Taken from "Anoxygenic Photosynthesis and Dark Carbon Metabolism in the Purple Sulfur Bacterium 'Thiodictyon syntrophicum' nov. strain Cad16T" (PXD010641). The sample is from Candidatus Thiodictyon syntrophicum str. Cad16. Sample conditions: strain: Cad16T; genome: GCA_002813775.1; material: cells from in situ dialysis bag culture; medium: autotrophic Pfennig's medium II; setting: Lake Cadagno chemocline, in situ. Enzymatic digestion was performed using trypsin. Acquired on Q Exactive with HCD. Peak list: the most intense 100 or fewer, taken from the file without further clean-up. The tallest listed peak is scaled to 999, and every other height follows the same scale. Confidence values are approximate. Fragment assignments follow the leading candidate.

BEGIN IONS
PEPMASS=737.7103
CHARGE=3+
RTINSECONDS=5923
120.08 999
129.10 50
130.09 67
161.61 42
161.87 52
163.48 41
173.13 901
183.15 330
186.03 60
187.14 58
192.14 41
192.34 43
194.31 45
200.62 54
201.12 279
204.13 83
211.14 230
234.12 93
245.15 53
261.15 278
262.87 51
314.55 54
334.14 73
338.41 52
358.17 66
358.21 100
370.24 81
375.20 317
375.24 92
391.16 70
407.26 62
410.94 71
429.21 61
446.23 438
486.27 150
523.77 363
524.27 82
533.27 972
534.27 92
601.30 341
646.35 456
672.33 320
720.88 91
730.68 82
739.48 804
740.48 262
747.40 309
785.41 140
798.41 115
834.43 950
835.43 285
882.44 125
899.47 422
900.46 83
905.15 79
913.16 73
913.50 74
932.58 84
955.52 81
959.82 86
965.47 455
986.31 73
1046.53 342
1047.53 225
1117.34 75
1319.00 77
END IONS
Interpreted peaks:
204.13,y2 +GK
261.15,y3 +G
375.20,y4 +N
446.23,y5 +A
533.27,y6 +S
646.35,y7 +L
747.40,y8 +T
834.43,y9 +S
965.47,y10 +M
201.12,b2 +TV
129.10,y1-H2O
130.09,y1-NH3
358.17,y4-NH3
429.21,y5-NH3
1046.53,y20-H2O++
173.13,a2
183.15,internal-PL-CO
211.14,internal-PL
358.21,internal-PLF
391.16,internal-FQD
486.27,internal-PLFQ
601.30,internal-PLFQD
672.33,internal-PLFQDA
120.08,imm(F)
534.27,y6 M+1
835.43,y9 M+1
Match: TVPLFQDALNFMSTLSANGGK
Certainty: very strong
Molecular formula: C98H155N25O31S
Calculated monoisotopic mass: 2210.1042 Da
Intensity explained: 66%
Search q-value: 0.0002
Protein: Small ribosomal subunit protein uS2 (rpsB, A0A2K8UD08)
Position in protein: 46-66
Residues the ladder does not order: T1-V2, P3-F11, G20-K21